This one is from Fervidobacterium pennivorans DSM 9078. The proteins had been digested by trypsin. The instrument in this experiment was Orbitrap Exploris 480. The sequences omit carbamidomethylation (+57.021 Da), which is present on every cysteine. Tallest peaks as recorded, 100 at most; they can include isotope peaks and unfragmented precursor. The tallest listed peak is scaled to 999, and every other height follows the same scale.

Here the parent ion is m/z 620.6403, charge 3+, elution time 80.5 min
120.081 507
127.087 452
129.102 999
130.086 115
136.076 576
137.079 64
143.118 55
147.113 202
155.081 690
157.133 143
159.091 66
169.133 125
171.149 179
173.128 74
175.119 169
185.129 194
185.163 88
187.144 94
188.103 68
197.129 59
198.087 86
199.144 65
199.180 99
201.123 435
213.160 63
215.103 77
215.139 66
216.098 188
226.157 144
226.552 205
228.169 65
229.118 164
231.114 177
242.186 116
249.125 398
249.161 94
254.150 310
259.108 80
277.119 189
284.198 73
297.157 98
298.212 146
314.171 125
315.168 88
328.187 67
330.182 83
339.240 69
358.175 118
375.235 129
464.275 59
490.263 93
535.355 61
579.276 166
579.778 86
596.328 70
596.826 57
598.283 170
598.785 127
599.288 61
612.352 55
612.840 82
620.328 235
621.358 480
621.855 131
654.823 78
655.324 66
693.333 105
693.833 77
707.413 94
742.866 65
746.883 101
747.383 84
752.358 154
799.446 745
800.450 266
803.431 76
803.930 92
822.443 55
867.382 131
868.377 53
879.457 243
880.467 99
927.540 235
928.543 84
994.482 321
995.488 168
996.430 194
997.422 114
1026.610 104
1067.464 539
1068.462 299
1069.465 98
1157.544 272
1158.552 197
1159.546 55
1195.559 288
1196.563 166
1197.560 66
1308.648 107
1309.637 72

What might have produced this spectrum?
EFVVDIYDGDGDKFLK
Reliability: 99%

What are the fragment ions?
- y1-H2O, 129.102
- imm(Y), 136.076
- imm(F), 120.081
- a2, 249.125
- y9, 994.482
- y10, 1157.544
- y8, 879.457
- y1, 147.113
- y10 isotope, 1158.552
- b2, 277.119
- y9 isotope, 995.488
- y10 2+, 579.276
- int VVD, 314.171
- b3-H2O, 358.175
- y2-H2O, 242.186
- y1-NH3, 130.086
- y12 2+, 693.333
- y8 isotope, 880.467
- y6, 707.413
- y10 2+ isotope, 579.778
- b2-H2O, 259.108
- y12 2+ isotope, 693.833
- int VDI, 328.187
- y13 2+, 742.866
- imm(Y) isotope, 137.079
- y4, 535.355
- y10 2nd isotope, 1159.546
- y7, 822.443

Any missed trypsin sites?
1 altogether: after K13.

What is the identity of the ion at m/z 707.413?
The identity of the m/z 707.413 peak is y6: the last 6 residues (GDKFLK), charge 1+.